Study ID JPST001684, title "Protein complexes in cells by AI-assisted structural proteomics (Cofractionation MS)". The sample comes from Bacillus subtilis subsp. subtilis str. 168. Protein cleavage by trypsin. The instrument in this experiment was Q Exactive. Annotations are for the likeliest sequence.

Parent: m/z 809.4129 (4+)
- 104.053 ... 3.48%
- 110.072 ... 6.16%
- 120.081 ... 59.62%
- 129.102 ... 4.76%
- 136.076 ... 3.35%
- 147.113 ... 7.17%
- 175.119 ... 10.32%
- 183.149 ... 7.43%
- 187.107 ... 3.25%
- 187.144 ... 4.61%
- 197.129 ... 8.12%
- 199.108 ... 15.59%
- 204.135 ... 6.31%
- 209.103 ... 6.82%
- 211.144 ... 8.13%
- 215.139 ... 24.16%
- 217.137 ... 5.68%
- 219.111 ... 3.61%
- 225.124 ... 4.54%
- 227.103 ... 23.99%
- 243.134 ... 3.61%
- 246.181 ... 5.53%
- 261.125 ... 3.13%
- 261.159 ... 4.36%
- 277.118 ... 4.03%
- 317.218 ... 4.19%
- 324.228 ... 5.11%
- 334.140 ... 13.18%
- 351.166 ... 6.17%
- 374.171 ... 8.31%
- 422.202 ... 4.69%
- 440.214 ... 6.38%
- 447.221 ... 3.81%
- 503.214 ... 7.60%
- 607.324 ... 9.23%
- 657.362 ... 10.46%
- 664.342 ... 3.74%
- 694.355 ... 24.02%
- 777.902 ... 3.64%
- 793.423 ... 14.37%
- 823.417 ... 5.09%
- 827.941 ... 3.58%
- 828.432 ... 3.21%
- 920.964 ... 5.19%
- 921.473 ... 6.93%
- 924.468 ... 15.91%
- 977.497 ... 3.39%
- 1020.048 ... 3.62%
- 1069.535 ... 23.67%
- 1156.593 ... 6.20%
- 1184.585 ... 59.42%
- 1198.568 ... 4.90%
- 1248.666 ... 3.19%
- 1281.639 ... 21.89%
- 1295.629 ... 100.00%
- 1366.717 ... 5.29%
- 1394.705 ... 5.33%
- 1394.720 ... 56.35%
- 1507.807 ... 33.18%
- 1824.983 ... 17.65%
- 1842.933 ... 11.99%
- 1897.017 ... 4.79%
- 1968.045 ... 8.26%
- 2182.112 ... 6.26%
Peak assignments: imm(M) (104.053), imm(H) (110.072), imm(F) (120.081), imm(Y) (136.076), y_1 (175.119), int PL-CO (183.149), int VS (187.107), int VP (197.129), b_5+++ (199.108), int PL (211.144), int FA (219.111), int PE (227.103), int PY (261.125), int LF (261.159), int EF (277.118), int PLL (324.228), int FAD (334.140), int PEF (374.171), int LFAD (447.221), int PEFE (503.214), y_5 (607.324), int PLLFAD (657.362), y_6 (694.355), y_7 (793.423), b_7 (823.417), b_14++ (827.941), b_16++ (920.964), b_16++ M+1 (921.473), b_8 (924.468), y_17++ (977.497), y_9 (1069.535), a_10 (1156.593), b_10 (1184.585), y_10 (1198.568), b_11 (1281.639), y_11 (1295.629), a_12 (1366.717), y_12 (1394.705), b_12 (1394.720), b_13 (1507.807)
Possible identities:
* RPGFHVETPYPLLFADVPEFEVSSTMIR | firm, 99%
PTMs: none; Mass error: +0.2 ppm; Share of listed intensity explained: 79%; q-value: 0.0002; Observed mass: 3233.622 Da; Order not fixed by the main ion series: R1-H5, V6-E7, P9-Y10, A15-D16, F20-E21, S24-I27